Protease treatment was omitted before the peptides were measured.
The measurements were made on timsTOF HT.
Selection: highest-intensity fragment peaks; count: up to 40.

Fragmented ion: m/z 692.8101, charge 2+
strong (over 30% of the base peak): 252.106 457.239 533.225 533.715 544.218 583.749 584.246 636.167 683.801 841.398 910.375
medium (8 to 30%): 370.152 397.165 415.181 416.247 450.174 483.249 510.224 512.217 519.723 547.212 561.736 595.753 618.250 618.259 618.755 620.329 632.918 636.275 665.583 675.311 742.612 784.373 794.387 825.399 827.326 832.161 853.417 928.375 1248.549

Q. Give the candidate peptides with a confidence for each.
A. HNYEGPETHTSL (prob. 0.99)

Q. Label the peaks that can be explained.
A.
b10^2 13C 584.246
b4 544.218
b10^2 583.749
y4 457.239
p-H2O^2 683.801
b2 252.106
y8 841.398
b9^2 533.225
b8-H2O 910.375
b11-NH3^2 618.755
b7 827.326
b8 928.375
y7 784.373
b3-H2O 397.165
b11-H2O^2 618.259

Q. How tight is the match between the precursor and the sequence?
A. The theoretical value, m/z 692.8100, yields a relative error of +0.1 ppm.

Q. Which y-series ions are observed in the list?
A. y4, y7 and y8.

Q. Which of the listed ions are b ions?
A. b2, b4, b7, b8, b9 and b10.

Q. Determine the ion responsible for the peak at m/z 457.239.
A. m/z 457.239 is y4: the last 4 residues (HTSL), charge 1+.